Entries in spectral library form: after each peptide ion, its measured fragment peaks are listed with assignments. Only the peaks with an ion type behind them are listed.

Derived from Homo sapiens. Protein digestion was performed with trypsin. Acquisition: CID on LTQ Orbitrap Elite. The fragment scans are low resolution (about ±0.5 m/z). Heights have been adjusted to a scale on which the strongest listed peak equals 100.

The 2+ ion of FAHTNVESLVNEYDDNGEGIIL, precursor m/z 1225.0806
799.4	23	b7
981.6	25	b9-H2O
999.7	24	b9
1098.8	100	b10
1099.9	35	b10 iso1
1103.2	72	b20++
1159.7	37	b21++
1212.7	40	b11
1341.7	58	b12
1351.8	20	y12
1505.1	39	b13
1734.7	27	b15
1848.9	33	b16
Match probability: 0.99

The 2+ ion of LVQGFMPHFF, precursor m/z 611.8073
185.3	8	a2
213.2	6	b2
341.4	15	b3
450.4	5	y3
505.8	100	y8++
528.4	2	b5-NH3
545.3	18	b5
547.3	43	y4
548.3	16	y4 iso1
676.5	16	b6
678.3	22	y5
679.3	5	y5 iso1
773.7	3	b7
882.5	35	y7
883.5	13	y7 iso1
993.7	10	y8-NH3
1010.6	11	y8
1011.6	4	y8 iso1
Match probability: 0.99

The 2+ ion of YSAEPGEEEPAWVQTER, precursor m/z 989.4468
405.4	3	y3
451.3	4	b4
533.4	7	y4
534.5	2	y4 iso1
632.3	14	y5
633.3	3	y5 iso1
764.5	100	y13++
818.5	5	y6
863.4	4	b8
864.3	3	b8 iso1
969.4	2	y8-NH3
974.4	2	b9-H2O
1115.5	10	y9
1116.6	4	y9 iso1
1244.6	10	y10
1245.8	7	y10 iso1
1346.4	4	b12
1347.5	3	b12 iso1
1373.9	3	y11
1445.6	5	b13
1446.8	3	b13 iso1
1527.6	26	y13
1528.7	14	y13 iso1
Match probability: 0.99

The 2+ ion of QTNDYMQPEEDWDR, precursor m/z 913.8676
326.4	5	b3-H2O
442.2	19	b4-NH3
476.4	5	y3
591.4	11	y4
605.2	25	b5-NH3
606.3	8	b5-NH3 iso1
720.5	7	y5
735.4	5	b6-H2O
736.4	10	b6-NH3
863.4	7	b7-H2O
864.5	11	b7-NH3
865.5	6	b7-NH3 iso1
881.6	19	b7
882.6	7	b7 iso1
905.1	46	precursor-H2O++
946.5	100	y7
947.6	41	y7 iso1
1056.5	5	y8-H2O
1057.5	8	y8-NH3
1058.7	5	y8-NH3 iso1
1074.6	24	y8
1075.7	9	y8 iso1
1205.6	12	y9
1368.8	12	y10
Match probability: 0.99

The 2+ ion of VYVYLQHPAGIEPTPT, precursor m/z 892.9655
318.4	11	y3
415.4	26	y4
416.4	9	y4 iso1
712.6	10	y13++
714.5	12	y7
785.5	12	y8
875.5	52	a7
882.5	20	y9
884.1	31	precursor-H2O++
903.5	16	b7
904.7	10	b7 iso1
1241.7	68	b11
1242.7	47	b11 iso1
1260.8	13	y12
1370.8	100	b12
1372.0	54	b12 iso1
1550.9	16	b14-H2O
1568.9	94	b14
1569.9	28	b14 iso1
Match probability: 0.99

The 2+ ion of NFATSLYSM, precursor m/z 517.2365
237.1	11	y2
262.2	6	b2
333.3	10	b3
400.3	11	y3
503.4	11	b5-H2O
508.1	100	precursor-H2O++
701.6	9	y6
772.5	6	y7
780.5	17	b7-NH3
797.5	8	b7
884.6	9	b8
Match probability: 0.95